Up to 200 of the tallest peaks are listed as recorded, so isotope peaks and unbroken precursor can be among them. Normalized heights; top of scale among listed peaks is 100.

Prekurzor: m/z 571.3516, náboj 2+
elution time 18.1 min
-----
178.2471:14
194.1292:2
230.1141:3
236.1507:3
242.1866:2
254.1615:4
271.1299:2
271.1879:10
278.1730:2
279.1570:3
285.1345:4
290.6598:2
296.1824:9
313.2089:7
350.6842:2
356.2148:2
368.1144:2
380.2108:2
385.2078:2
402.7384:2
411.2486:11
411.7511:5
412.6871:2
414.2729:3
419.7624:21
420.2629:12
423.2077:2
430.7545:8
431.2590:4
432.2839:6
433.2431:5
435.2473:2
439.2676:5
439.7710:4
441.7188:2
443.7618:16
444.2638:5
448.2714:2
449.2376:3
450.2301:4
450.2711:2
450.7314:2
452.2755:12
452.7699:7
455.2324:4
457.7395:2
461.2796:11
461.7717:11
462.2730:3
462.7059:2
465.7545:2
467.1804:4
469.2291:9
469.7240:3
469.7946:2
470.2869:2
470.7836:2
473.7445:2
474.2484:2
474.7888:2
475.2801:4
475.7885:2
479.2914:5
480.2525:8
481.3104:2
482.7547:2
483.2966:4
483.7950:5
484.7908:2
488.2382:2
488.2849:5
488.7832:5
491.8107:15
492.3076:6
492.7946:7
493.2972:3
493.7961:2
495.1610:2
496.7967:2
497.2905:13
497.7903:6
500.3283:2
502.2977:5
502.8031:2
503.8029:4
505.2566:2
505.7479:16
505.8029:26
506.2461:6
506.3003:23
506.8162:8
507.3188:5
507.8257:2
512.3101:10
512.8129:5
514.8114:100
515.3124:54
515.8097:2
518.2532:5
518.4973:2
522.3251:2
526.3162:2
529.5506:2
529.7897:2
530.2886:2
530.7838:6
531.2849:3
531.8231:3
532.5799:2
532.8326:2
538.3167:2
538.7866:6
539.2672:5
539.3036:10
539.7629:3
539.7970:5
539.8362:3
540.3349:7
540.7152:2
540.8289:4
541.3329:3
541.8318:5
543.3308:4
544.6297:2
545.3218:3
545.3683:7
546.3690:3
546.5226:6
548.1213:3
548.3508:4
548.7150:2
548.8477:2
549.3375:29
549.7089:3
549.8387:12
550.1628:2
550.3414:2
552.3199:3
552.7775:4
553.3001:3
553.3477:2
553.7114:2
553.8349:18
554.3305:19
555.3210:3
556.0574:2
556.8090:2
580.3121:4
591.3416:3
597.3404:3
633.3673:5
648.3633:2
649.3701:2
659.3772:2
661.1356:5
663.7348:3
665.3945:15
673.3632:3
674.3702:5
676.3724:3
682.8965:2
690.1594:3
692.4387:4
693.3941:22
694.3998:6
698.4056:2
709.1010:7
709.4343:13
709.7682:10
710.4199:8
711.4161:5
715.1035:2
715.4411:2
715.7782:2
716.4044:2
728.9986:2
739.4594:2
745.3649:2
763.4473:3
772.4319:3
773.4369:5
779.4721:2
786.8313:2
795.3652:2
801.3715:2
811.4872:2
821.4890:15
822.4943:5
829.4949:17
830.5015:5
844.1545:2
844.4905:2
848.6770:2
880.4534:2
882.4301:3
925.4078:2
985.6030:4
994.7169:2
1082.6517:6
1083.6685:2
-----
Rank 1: RRHFLKTAL
ID confidence: 99%
PTMs: none
Formula: C52H88N18O11
Calculated mass: 1140.6880 Da
Error: +0.6 ppm
Explained intensity: 26%
Cleavages seen: 8 of 8
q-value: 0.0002
From protein: Dynamin-like GTPase OPA1, mitochondrial (OPA1, O60313)
Protein positions: 842-850
Order not shown by the fragments: none
Identified fragments: y_4 432.2839 | y_5 545.3683 | y_6 692.4387 | y_7 829.4949 | y_8 985.6030 | b_2 313.2089 | b_3 450.2711 | b_4 597.3404 | b_5 710.4199 | b_6²⁺ 419.7624 | b_7²⁺ 470.2869 | b_8²⁺ 505.8029 | y_4-H2O 414.2729 | y_7-H2O 811.4872 | y_8-NH3²⁺ 484.7908 | b_2-NH3 296.1824 | b_3-NH3 433.2431 | b_4-NH3 580.3121 | b_4-NH3²⁺ 290.6598 | b_5-NH3 693.3941 | b_6-NH3 821.4890 | b_6-NH3²⁺ 411.2486 | b_7-H2O²⁺ 461.2796 | b_7-NH3²⁺ 461.7717 | b_8-H2O²⁺ 496.7967 | b_8-NH3²⁺ 497.2905 | internal-HFLK 526.3162 | b_6-NH3²⁺ M+1 411.7511 | b_6²⁺ M+1 420.2629 | b_7-NH3²⁺ M+1 462.2730 | b_8-NH3²⁺ M+1 497.7903 | b_8²⁺ M+1 506.3003 | y_5 M+1 546.3690 | b_5-NH3 M+1 694.3998 | b_6-NH3 M+1 822.4943 | y_7 M+1 830.5015

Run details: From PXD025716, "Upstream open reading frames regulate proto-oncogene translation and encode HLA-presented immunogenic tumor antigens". The biological source of the sample is Homo sapiens. Sample details: material: CD34-enriched hematopoietic progenitor cells from mobilized blood; clinical group: benign (no hematological malignancy); extract: HLA class I peptides (W6/32 immunoaffinity); method: nano-LC-MS/MS, Orbitrap Fusion Lumos, CID, positive. Was there a digestion step? No, the peptides were measured without protease treatment. Fragmentation by CID.